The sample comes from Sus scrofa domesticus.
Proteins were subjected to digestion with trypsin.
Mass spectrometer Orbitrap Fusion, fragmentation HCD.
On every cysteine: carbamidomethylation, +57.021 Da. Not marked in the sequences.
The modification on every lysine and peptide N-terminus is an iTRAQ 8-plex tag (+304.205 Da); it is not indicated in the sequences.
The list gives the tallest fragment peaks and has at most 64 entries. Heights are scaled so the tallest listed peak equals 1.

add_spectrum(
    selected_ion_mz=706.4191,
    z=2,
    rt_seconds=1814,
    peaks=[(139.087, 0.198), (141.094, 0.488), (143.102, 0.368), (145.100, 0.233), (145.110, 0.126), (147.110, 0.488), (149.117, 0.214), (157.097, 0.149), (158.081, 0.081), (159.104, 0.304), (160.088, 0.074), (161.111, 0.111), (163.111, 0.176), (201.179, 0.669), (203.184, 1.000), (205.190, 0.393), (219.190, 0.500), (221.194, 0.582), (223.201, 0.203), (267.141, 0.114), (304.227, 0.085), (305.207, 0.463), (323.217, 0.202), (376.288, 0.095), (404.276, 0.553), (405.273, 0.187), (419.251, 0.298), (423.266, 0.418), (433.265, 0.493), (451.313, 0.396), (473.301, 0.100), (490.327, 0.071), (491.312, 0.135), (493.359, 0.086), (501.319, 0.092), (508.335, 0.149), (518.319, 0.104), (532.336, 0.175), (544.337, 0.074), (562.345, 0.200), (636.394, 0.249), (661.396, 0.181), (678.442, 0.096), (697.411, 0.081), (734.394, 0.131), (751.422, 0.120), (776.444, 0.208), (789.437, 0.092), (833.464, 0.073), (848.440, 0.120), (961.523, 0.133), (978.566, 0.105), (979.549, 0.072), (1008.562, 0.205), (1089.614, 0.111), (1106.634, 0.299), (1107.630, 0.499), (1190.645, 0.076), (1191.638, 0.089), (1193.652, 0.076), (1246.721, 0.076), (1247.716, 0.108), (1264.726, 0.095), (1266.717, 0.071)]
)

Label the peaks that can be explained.
* 376.288 = a1
* 404.276 = b1
* 451.313 = y1
* 473.301 = b2-H2O
* 490.327 = y2-H2O
* 491.312 = b2
* 508.335 = y2
* 544.337 = b3-H2O
* 562.345 = b3
* 636.394 = y4
* 697.411 = parent-H2O(2+)
* 734.394 = y5-NH3
* 751.422 = y5
* 776.444 = b5
* 833.464 = b6
* 961.523 = b8
* 1008.562 = y8

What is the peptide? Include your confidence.
VSAVN[+0.9840]GAGK (99%)

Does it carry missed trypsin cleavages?
No.